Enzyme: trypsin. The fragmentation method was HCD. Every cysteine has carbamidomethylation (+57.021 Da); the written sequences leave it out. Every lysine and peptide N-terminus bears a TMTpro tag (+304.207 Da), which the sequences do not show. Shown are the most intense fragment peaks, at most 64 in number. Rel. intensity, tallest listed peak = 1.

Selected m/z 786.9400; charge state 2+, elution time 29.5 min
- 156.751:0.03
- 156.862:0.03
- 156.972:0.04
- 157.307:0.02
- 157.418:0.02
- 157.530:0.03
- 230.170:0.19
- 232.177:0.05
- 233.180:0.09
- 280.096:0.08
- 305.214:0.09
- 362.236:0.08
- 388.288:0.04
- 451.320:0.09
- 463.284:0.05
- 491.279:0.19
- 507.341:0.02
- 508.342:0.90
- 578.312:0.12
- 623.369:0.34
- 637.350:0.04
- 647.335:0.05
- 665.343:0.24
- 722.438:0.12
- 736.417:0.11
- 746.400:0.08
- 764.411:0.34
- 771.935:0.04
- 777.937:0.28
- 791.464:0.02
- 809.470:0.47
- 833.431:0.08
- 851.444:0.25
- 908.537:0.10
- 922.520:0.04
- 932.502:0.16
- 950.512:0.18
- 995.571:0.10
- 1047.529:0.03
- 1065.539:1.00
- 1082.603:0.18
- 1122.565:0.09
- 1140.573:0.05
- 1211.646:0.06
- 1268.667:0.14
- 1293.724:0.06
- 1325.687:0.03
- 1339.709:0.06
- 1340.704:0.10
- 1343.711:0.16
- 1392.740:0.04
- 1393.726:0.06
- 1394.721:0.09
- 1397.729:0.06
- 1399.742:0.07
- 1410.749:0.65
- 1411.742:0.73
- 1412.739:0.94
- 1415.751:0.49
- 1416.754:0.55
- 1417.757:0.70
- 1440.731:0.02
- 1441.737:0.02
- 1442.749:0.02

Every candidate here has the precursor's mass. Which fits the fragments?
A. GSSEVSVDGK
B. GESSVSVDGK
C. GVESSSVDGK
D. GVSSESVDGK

B
The counts of b and y ions that match are 14 for A, 18 for B, 12 for C and 12 for D.

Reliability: near certain
Explained peaks: 305.214 tag ion, 362.236 b1, 451.320 y1, 463.284 a2, 491.279 b2, 508.342 y2, 578.312 b3, 623.369 y3, 637.350 a4, 647.335 b4-H2O, 665.343 b4, 722.438 y4, 736.417 a5, 746.400 b5-H2O, 764.411 b5, 777.937 precursor-H2O++, 791.464 y5-H2O, 809.470 y5, 833.431 b6-H2O, 851.444 b6, 908.537 y6, 922.520 a7, 932.502 b7-H2O, 950.512 b7, 995.571 y7, 1047.529 b8-H2O, 1065.539 b8, 1082.603 y8, 1122.565 b9, 1211.646 y9